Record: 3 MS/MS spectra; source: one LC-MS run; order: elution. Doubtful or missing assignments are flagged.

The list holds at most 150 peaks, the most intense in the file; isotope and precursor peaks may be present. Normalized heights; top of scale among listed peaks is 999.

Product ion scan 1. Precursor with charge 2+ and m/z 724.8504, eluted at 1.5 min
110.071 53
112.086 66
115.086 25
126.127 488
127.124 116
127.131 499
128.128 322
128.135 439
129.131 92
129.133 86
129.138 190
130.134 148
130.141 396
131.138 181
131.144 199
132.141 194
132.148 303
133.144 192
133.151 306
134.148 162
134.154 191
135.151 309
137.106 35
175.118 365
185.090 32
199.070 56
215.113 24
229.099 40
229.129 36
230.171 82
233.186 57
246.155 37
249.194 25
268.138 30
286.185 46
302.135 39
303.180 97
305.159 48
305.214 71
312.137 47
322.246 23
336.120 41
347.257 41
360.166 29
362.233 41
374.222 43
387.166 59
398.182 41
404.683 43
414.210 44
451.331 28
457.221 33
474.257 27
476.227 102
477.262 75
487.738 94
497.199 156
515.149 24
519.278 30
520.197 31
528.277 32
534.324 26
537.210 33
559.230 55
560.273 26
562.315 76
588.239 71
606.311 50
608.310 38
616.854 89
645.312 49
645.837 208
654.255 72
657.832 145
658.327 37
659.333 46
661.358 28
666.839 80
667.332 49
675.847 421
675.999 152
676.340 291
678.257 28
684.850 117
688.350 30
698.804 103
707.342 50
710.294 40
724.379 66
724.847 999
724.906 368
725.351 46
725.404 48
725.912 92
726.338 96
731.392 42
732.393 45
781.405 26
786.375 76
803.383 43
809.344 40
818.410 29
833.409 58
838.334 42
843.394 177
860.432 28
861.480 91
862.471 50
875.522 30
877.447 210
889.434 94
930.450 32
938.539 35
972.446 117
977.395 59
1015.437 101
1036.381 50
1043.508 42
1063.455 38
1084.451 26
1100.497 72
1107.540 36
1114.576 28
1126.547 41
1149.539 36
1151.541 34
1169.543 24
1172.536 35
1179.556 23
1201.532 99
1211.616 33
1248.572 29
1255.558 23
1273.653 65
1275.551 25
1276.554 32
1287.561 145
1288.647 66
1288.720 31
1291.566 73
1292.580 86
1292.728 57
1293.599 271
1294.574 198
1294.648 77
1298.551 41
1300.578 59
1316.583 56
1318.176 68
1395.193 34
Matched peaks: y1 +R (175.118), y2 +A (246.155), y3 +G (303.180), y8 (786.375), y9 +G (843.394), y10 +E (972.446), b1 +[+304.2071]-G (362.233), b2 +D (477.262), b3 +E (606.311), b7 (930.450), y2-NH3 (229.129), y4-H2O (414.210), b4-H2O (645.312), precursor 2+ (724.847), imm(R-NH3) (112.086), tag ion (305.214), reporter ion (126.127), reporter ion (127.124), reporter ion (127.131), reporter ion (128.128), reporter ion (128.135), reporter ion (129.131), reporter ion (129.133), reporter ion (129.138), reporter ion (130.134), reporter ion (130.141), reporter ion (131.138), reporter ion (131.144), reporter ion (132.141), reporter ion (132.148), reporter ion (133.144), reporter ion (133.151), reporter ion (134.148), reporter ion (134.154), reporter ion (135.151), precursor 2+ iso1 (725.351)
Ranking:
* [+304.2071]-GDEGPP[+15.9949]GSEGAR (confidence 70%)

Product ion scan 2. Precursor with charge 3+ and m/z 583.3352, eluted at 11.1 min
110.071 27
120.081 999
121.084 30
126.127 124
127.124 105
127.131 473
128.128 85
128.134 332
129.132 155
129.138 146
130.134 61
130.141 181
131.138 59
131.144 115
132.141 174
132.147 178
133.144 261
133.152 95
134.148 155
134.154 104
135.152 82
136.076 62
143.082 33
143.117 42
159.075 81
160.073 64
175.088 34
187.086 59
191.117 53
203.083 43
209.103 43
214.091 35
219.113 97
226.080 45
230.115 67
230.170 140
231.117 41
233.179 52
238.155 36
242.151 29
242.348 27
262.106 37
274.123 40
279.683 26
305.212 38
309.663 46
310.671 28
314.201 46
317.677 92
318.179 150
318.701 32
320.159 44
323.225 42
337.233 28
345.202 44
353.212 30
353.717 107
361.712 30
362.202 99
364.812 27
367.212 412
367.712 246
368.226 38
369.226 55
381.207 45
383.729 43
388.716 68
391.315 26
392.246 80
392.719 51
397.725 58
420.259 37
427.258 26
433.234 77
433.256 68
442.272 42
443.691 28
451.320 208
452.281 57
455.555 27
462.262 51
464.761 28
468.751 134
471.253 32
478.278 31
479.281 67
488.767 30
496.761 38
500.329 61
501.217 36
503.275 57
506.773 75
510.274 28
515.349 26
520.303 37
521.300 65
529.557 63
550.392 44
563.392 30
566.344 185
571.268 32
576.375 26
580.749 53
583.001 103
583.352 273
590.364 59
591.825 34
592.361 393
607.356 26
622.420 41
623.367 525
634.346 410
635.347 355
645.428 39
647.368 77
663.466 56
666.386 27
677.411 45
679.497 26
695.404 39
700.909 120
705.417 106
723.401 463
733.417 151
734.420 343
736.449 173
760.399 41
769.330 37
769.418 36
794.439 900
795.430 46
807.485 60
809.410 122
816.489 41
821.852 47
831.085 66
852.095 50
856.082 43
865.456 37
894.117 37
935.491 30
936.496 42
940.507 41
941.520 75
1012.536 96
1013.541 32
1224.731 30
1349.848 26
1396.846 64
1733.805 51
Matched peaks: y1 +K[+304.2071] (451.320), y2 +N[+0.9840] (566.344), y3 +G (623.367), y4 +I (736.449), y5 +A (807.485), b1 +[+304.2071]-S (392.246), b2 +S (479.281), b3 +I (592.361), b4 +M (723.401), b5 +A (794.439), b6 +F (941.520), b7 +A (1012.536), a4 (695.404), MA-CO internal (175.088), AF-CO internal (191.117), MA internal (203.083), AF internal (219.113), AIG internal (242.151), imm(F) (120.081), tag ion (305.212), reporter ion (126.127), reporter ion (127.124), reporter ion (127.131), reporter ion (128.128), reporter ion (128.134), reporter ion (129.132), reporter ion (129.138), reporter ion (130.134), reporter ion (130.141), reporter ion (131.138), reporter ion (131.144), reporter ion (132.141), reporter ion (132.147), reporter ion (133.144), reporter ion (133.152), reporter ion (134.148), reporter ion (134.154), reporter ion (135.152), imm(F) iso1 (121.084), b7 iso1 (1013.541)
Ranking:
* [+304.2071]-SSIMAFAIGN[+0.9840]K[+304.2071] (confidence 99%)
Chemical formula: C66[13C]14H132N14[15N]4O22S; Monoisotopic mass: 1746.9835 Da; Share of listed intensity explained: 50%; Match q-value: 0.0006; Protein's organism: Homo sapiens

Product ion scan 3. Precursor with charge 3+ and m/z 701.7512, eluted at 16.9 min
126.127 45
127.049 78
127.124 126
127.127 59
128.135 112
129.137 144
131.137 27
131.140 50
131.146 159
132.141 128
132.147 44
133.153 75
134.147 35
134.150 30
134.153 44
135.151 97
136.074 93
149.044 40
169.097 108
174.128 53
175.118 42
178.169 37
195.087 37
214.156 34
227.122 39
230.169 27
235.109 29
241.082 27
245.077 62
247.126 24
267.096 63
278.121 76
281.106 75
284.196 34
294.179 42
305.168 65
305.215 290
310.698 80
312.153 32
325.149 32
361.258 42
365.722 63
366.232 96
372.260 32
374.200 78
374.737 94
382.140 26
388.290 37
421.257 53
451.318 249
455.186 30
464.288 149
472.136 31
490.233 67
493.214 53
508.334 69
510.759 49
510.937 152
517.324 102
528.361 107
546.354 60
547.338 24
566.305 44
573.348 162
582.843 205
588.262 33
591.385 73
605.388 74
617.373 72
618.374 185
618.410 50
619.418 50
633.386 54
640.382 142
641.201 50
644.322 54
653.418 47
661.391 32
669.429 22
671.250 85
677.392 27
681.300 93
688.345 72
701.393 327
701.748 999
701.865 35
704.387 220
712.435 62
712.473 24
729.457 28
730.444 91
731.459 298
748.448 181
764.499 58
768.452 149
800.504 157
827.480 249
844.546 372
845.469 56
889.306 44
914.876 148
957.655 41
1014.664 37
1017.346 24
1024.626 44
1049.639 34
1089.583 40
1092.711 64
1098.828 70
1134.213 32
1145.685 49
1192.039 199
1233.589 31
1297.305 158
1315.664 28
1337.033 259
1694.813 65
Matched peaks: no assignments
Ranking: no reliable match

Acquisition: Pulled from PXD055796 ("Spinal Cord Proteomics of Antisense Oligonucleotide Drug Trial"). The biological material was derived from Homo sapiens. Proteins were cut into peptides with trypsin. Instrument = Orbitrap Astral; fragmentation = HCD.